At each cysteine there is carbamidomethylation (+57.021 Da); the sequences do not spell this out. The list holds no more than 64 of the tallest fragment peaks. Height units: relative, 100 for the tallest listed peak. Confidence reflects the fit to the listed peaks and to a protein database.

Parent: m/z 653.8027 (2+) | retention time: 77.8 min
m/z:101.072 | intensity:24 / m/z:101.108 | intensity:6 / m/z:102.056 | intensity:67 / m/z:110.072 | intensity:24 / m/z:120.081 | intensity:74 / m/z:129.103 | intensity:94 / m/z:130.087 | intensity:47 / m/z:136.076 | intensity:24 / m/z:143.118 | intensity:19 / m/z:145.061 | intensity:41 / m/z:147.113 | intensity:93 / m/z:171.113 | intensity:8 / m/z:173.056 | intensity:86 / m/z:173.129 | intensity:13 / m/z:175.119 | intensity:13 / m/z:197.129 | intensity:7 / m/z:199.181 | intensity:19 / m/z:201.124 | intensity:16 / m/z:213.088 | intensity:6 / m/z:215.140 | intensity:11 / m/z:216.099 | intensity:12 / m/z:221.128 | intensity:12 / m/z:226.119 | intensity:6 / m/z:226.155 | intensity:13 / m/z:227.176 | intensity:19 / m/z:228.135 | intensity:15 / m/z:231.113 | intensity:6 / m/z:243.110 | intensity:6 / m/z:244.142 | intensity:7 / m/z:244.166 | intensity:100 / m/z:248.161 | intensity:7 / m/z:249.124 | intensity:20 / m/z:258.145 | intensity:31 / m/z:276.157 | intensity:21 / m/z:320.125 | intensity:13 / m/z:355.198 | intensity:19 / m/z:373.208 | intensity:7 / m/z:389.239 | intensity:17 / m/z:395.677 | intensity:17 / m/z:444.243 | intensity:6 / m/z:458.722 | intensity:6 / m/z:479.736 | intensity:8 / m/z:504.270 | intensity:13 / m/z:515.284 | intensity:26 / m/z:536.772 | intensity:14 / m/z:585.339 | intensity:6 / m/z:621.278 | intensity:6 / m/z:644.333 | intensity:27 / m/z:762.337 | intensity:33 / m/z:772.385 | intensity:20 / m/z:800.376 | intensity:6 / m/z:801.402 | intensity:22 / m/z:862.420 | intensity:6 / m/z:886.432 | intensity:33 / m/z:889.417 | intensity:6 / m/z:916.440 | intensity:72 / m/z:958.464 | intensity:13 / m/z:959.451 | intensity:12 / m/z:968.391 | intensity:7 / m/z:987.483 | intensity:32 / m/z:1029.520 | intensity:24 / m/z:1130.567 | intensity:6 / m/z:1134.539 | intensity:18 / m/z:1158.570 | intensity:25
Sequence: [Carbamyl]-EFTNQEAAEPK [99%]
Theoretical neutral mass: 1305.5837 Da
Intensity explained: 63%
Bond coverage: 10 of 10
Protein match: Leucine-rich repeat flightless-interacting protein 1 (LRRFIP1, Q32MZ4)
Residues: 475-485
Stretches of unproven order: none
Assignments:
m/z:101.072 | intensity:24 | id:imm. Q / m/z:101.108 | intensity:6 | id:imm. K / m/z:102.056 | intensity:67 | id:imm. E / m/z:110.072 | intensity:24 | id:unknown / m/z:120.081 | intensity:74 | id:imm. F / m/z:129.103 | intensity:94 | id:y(1)-H2O / m/z:130.087 | intensity:47 | id:y(1)-NH3 / m/z:136.076 | intensity:24 | id:unknown / m/z:143.118 | intensity:19 | id:unknown / m/z:145.061 | intensity:41 | id:a(1) / m/z:147.113 | intensity:93 | id:y(1) / m/z:171.113 | intensity:8 | id:unknown / m/z:173.056 | intensity:86 | id:b(1) / m/z:173.129 | intensity:13 | id:unknown / m/z:175.119 | intensity:13 | id:unknown / m/z:197.129 | intensity:7 | id:unknown / m/z:199.181 | intensity:19 | id:unknown / m/z:201.124 | intensity:16 | id:unknown / m/z:213.088 | intensity:6 | id:unknown / m/z:215.140 | intensity:11 | id:unknown / m/z:216.099 | intensity:12 | id:internal TN / m/z:221.128 | intensity:12 | id:internal FT-CO / m/z:226.119 | intensity:6 | id:unknown / m/z:226.155 | intensity:13 | id:y(2)-H2O / m/z:227.176 | intensity:19 | id:unknown / m/z:228.135 | intensity:15 | id:unknown / m/z:231.113 | intensity:6 | id:internal FT-H2O / m/z:243.110 | intensity:6 | id:internal NQ / m/z:244.142 | intensity:7 | id:unknown / m/z:244.166 | intensity:100 | id:y(2) / m/z:248.161 | intensity:7 | id:unknown / m/z:249.124 | intensity:20 | id:internal FT / m/z:258.145 | intensity:31 | id:y(5)++ / m/z:276.157 | intensity:21 | id:unknown / m/z:320.125 | intensity:13 | id:b(2) / m/z:355.198 | intensity:19 | id:y(3)-H2O / m/z:373.208 | intensity:7 | id:y(3) / m/z:389.239 | intensity:17 | id:unknown / m/z:395.677 | intensity:17 | id:unknown / m/z:444.243 | intensity:6 | id:y(4) / m/z:458.722 | intensity:6 | id:unknown / m/z:479.736 | intensity:8 | id:unknown / m/z:504.270 | intensity:13 | id:unknown / m/z:515.284 | intensity:26 | id:y(5) / m/z:536.772 | intensity:14 | id:unknown / m/z:585.339 | intensity:6 | id:unknown / m/z:621.278 | intensity:6 | id:unknown / m/z:644.333 | intensity:27 | id:y(6) / m/z:762.337 | intensity:33 | id:unknown / m/z:772.385 | intensity:20 | id:y(7) / m/z:800.376 | intensity:6 | id:unknown / m/z:801.402 | intensity:22 | id:unknown / m/z:862.420 | intensity:6 | id:unknown / m/z:886.432 | intensity:33 | id:y(8) / m/z:889.417 | intensity:6 | id:unknown / m/z:916.440 | intensity:72 | id:unknown / m/z:958.464 | intensity:13 | id:unknown / m/z:959.451 | intensity:12 | id:unknown / m/z:968.391 | intensity:7 | id:unknown / m/z:987.483 | intensity:32 | id:y(9) / m/z:1029.520 | intensity:24 | id:unknown / m/z:1130.567 | intensity:6 | id:unknown / m/z:1134.539 | intensity:18 | id:y(10) / m/z:1158.570 | intensity:25 | id:unknown

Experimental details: Species of origin: Homo sapiens. Conditions of this sample: material: cell line; strain: IGROV1CP. Enzymatic digestion was performed using trypsin. The data were collected using HCD fragmentation.